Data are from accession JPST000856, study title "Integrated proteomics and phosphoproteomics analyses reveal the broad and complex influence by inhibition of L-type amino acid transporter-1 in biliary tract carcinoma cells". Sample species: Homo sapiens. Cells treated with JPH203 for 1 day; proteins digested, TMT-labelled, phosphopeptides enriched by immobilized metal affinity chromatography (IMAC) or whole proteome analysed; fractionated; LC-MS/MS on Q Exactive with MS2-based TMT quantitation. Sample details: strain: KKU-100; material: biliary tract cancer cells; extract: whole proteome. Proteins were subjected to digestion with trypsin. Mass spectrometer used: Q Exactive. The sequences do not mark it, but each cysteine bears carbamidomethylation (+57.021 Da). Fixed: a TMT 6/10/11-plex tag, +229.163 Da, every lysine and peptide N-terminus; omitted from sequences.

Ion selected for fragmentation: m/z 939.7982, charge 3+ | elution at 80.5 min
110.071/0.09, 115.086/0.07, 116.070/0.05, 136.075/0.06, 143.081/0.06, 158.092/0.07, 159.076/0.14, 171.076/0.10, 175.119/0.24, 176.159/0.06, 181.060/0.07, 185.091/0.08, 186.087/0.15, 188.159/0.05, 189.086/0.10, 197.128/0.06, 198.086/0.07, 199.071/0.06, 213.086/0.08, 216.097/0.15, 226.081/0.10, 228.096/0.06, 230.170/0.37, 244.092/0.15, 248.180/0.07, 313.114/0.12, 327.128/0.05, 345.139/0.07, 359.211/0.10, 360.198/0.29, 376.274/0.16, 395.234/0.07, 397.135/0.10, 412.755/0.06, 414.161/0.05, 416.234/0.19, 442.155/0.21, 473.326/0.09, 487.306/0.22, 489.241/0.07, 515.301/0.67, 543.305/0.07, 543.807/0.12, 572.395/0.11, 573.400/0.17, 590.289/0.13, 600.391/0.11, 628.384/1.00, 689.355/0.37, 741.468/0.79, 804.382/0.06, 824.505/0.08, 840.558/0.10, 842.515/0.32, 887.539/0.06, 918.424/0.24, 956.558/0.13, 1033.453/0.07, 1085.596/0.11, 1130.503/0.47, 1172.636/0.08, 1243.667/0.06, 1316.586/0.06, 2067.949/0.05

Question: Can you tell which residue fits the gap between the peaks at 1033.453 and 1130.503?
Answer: Gap of 97.050 observed, consistent with residue mass 97.053 for proline (P).

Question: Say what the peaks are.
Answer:
175.119: y(1)
360.198: y(3)
489.241: y(4)
590.289: y(5)
689.355: y(6)
804.382: y(7)
918.424: y(8)
1033.453: y(9)
1130.503: y(10)
359.211: b(1)
416.234: b(2)
515.301: b(3)
628.384: b(4)
741.468: b(5)
842.515: b(6)
956.558: b(7)
1085.596: b(8)
1172.636: b(9)
1243.667: b(10)
158.092: y(1)-17
824.505: b(6)-18
487.306: a(3)
600.391: a(4)
115.086: int. AA-28
143.081: int. AA
159.076: int. SA
171.076: int. ST-18
185.091: int. PD-28
186.087: int. GQ
189.086: int. ST
198.086: int. TN-18
213.086: int. PD
216.097: int. TN
226.081: int. NE-18
244.092: int. NE
327.128: int. PDN
345.139: int. TNE
442.155: int. PDND
230.170: cleaved tag

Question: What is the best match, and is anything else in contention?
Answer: EGVILTNESAASTGQPDNDVTEGQR - 0.99

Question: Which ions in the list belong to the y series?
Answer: y1, y3, y4, y5, y6, y7, y8, y9 and y10.

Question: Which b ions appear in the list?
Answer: b1, b2, b3, b4, b5, b6, b7, b8, b9 and b10.

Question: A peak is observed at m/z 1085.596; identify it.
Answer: Ion b(8) is the peak at m/z 1085.596: the first 8 residues (EGVILTNE), charge 1+.